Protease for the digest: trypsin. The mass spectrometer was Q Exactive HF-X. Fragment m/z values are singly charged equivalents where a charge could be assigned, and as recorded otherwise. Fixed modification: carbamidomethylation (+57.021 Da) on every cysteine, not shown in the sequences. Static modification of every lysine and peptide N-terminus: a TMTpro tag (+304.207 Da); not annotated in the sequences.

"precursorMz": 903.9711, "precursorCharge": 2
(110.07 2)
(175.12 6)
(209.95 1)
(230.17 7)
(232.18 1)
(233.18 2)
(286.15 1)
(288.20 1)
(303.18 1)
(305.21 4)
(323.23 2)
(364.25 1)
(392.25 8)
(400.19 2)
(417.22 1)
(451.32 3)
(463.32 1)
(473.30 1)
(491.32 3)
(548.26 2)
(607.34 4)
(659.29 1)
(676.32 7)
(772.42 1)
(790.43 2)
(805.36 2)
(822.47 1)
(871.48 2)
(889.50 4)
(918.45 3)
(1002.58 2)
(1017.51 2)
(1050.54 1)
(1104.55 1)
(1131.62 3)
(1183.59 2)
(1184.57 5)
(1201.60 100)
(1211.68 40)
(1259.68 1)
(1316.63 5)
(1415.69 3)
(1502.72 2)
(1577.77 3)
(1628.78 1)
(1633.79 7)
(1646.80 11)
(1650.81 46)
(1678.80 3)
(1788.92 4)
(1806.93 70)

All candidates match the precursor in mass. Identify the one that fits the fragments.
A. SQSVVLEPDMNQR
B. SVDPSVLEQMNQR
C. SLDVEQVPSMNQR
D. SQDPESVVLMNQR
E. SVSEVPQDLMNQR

B: SVDPSVLEQMNQR.

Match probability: 99%
Assigned peaks: y1 = 175.12; y2-NH3 = 286.15; y2 = 303.18; intact tag = 305.21; a1 = 364.25; b1 = 392.25; y3-NH3 = 400.19; y3 = 417.22; a2 = 463.32; b2-H2O = 473.30; b2 = 491.32; y4 = 548.26; y5-NH3 = 659.29; y5 = 676.32; b5-H2O = 772.42; b5 = 790.43; y6 = 805.36; b6-H2O = 871.48; b6 = 889.50; y7 = 918.45; b7 = 1002.58; y8 = 1017.51; y9 = 1104.55; b8 = 1131.62; y10-H2O = 1183.59; y10-NH3 = 1184.57; y10 = 1201.60; b9 = 1259.68; y11 = 1316.63; y12 = 1415.69; precursor = 1806.93